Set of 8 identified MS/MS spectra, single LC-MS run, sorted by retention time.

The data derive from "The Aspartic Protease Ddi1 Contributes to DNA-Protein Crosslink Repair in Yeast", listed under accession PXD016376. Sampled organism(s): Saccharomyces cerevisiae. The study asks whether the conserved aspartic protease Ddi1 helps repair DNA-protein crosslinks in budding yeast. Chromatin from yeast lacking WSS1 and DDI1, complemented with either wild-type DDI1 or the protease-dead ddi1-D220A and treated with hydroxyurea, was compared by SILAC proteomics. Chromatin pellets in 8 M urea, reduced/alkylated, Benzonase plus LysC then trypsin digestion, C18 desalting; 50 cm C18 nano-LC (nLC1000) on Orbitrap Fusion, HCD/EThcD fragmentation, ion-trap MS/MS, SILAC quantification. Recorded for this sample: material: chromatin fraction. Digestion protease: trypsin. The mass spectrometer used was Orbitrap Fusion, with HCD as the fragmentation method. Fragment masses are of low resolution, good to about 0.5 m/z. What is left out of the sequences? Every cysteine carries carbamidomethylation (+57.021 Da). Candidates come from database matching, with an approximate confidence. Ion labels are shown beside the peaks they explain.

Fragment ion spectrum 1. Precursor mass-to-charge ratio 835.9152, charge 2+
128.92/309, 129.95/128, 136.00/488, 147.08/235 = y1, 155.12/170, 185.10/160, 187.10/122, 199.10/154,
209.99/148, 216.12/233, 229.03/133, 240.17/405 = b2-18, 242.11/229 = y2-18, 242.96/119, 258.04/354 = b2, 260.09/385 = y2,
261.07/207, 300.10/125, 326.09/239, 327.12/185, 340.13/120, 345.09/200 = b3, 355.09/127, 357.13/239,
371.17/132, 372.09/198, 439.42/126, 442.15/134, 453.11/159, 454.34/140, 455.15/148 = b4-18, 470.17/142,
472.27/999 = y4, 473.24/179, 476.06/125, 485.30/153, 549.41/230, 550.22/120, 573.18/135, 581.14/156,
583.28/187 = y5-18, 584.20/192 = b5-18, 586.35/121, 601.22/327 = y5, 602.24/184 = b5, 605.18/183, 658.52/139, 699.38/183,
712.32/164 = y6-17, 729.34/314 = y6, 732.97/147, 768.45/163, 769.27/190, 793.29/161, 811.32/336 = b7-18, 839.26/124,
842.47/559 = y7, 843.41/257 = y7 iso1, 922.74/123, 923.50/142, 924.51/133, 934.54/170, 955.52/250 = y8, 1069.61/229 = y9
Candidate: EQSQENILQEPDLK
Chance of being right: 99%
Calculated mass: 1669.8159 Da | Organism: Saccharomyces cerevisiae

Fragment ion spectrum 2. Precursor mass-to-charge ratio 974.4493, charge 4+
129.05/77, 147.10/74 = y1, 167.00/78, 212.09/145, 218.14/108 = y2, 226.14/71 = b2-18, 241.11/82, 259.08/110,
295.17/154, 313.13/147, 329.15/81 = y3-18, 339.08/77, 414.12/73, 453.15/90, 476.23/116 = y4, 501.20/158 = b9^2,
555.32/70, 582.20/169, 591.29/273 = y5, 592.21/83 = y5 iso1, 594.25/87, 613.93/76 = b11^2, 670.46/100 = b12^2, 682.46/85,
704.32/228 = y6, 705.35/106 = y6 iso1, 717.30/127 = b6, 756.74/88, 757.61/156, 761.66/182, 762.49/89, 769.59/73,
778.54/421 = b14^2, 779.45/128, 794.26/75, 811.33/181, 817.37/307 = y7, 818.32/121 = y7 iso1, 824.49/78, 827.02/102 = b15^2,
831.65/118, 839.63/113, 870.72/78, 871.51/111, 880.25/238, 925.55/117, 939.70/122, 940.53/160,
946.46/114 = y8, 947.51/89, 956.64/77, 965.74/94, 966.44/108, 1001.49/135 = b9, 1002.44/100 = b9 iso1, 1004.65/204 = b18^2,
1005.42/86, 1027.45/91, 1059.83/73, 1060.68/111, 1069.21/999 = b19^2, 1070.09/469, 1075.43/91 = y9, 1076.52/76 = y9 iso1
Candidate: RSNDEDGKVPQLSEPPEEEPNTIEEEELIDEEAK
Chance of being right: 99%
Calculated mass: 3893.7814 Da | Organism: Saccharomyces cerevisiae

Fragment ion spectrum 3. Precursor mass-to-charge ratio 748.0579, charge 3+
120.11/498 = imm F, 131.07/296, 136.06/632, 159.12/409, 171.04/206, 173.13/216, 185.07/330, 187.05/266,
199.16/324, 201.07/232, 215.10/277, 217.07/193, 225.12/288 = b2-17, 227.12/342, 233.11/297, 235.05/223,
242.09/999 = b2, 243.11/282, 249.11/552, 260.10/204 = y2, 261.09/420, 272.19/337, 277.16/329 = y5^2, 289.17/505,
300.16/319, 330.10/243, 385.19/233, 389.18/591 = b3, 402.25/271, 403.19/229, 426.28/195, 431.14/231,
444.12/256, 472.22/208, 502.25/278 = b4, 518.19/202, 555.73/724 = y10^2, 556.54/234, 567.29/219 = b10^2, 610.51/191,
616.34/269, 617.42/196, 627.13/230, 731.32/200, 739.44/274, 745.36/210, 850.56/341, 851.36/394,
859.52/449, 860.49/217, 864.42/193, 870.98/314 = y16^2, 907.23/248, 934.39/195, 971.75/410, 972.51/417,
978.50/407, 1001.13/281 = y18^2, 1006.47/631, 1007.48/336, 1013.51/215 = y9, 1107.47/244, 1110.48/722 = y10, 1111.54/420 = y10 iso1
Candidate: IQFILSTTLDPTDDEGHVLK
Chance of being right: 90%
Calculated mass: 2241.1529 Da | Organism: Saccharomyces cerevisiae

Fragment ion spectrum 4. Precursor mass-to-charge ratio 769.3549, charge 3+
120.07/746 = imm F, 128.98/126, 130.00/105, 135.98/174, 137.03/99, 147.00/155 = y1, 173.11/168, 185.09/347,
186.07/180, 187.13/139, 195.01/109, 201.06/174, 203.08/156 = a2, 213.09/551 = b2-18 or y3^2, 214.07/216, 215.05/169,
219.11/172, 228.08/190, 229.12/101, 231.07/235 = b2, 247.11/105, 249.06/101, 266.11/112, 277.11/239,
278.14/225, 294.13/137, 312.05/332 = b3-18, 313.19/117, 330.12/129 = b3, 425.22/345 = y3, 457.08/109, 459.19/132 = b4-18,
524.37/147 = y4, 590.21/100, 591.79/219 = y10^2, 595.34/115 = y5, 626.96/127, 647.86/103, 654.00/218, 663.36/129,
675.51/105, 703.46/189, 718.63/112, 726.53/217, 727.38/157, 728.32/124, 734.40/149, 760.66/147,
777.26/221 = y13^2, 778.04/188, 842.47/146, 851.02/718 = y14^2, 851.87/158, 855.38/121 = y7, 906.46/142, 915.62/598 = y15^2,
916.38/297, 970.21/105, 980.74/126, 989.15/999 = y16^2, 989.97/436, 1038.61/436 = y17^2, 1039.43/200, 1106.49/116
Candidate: ETVFEFTRNPDDEMAVFMK
Chance of being right: 99%
Calculated mass: 2305.0395 Da | Organism: Saccharomyces cerevisiae

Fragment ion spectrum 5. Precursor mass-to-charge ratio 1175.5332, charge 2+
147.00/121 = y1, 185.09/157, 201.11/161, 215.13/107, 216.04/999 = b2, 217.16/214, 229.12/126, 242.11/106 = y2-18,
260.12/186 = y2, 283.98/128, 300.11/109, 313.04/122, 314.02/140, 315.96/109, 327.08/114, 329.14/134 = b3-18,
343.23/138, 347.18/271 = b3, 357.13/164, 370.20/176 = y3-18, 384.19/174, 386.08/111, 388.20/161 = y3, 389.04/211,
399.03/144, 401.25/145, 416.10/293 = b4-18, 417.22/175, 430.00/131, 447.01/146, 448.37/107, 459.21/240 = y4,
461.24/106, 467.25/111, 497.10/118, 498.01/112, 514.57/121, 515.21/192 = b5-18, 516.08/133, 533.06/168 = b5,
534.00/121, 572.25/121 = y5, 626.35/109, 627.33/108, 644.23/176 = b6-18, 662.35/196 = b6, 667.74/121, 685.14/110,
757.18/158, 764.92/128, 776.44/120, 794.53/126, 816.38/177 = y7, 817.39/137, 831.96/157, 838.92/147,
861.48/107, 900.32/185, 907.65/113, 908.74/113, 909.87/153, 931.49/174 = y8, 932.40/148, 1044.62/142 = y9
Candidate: SQMSVELDDDADLDDELAQLK
Chance of being right: 99%
Calculated mass: 2349.0530 Da | Organism: Saccharomyces cerevisiae

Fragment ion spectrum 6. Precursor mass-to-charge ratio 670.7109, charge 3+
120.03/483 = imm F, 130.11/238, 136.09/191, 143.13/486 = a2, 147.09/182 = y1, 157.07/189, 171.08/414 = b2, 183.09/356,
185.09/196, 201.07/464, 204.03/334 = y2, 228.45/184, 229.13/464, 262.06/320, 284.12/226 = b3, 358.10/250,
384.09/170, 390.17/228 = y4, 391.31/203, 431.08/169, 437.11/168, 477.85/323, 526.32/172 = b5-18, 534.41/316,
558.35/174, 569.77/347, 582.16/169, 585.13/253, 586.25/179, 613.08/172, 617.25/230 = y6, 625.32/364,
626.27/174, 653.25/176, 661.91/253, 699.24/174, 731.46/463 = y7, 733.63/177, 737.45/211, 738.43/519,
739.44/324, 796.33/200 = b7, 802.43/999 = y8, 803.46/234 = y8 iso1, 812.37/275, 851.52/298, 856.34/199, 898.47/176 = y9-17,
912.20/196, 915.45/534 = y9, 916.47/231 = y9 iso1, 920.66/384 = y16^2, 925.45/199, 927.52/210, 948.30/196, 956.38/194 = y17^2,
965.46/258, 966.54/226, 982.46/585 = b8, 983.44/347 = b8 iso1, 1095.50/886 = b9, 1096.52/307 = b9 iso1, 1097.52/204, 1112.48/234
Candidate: VALLFHDWIIANNLSVGK
Chance of being right: 99%
Calculated mass: 2009.1098 Da | Organism: Saccharomyces cerevisiae

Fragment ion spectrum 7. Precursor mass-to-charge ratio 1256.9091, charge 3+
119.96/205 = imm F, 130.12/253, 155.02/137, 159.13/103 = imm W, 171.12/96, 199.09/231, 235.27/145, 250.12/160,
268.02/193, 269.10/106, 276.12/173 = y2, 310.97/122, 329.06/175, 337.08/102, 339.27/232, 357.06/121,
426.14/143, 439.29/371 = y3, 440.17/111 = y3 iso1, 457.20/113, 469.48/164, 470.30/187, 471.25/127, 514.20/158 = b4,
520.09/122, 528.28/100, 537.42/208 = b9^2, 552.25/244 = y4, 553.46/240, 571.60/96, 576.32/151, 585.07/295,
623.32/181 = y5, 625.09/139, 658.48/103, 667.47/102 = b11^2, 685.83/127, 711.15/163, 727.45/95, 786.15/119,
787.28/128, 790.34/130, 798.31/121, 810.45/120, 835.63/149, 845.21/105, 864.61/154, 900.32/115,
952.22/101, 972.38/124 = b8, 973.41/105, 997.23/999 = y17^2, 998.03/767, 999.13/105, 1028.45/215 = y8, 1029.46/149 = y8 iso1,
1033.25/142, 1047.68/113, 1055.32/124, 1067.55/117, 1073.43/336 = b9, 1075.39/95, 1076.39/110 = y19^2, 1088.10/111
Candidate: RVEENGTWTLFSPTSAPGLSDCYGDEFEALYTR
Chance of being right: 90%
Calculated mass: 3767.7050 Da | Organism: Saccharomyces cerevisiae

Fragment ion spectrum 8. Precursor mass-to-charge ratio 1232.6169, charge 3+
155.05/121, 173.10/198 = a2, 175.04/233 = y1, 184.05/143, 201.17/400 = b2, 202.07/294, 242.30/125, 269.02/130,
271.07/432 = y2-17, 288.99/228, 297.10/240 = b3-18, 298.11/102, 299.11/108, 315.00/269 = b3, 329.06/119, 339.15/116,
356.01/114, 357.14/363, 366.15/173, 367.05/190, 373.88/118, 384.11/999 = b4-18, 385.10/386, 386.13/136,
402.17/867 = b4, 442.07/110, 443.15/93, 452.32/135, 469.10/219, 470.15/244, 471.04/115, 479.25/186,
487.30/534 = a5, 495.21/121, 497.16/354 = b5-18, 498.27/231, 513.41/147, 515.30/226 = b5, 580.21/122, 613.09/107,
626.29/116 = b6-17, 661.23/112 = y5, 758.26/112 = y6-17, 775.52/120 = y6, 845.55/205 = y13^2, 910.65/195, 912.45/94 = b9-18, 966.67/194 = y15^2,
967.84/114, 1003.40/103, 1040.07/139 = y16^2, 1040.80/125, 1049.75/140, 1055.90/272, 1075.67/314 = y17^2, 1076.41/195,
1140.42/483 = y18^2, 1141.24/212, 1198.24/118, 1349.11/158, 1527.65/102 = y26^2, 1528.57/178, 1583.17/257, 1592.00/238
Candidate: ISNSIQTDAATLSDEAFIEQFRQELLNNQMLR
Chance of being right: 90%
Calculated mass: 3694.8261 Da | Organism: Saccharomyces cerevisiae